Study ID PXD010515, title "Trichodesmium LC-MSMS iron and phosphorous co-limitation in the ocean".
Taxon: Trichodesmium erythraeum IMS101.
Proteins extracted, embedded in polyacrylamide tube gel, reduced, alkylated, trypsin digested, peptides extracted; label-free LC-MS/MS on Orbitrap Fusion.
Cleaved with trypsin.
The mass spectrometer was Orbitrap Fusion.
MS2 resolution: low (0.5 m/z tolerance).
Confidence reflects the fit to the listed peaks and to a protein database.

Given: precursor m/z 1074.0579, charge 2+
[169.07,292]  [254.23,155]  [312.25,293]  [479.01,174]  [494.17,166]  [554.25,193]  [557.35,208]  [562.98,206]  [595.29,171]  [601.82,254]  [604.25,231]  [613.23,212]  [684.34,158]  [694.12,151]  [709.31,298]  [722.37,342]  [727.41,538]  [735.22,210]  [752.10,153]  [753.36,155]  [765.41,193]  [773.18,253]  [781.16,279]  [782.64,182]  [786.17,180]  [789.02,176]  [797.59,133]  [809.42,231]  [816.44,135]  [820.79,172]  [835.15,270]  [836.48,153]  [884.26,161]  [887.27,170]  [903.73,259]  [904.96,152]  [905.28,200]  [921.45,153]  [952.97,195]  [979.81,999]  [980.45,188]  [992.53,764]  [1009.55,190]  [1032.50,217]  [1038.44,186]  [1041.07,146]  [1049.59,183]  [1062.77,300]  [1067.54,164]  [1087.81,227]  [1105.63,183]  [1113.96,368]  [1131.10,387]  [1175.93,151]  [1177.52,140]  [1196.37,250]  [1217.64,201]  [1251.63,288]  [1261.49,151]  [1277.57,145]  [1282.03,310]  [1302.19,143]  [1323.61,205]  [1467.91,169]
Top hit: GIPVDETLATTTQTDVETKK
Certainty: uncertain, 60%
Peak annotations: y5 604.25; a7 684.34; y9-NH3 1032.50; y9 1049.59; y11 1251.63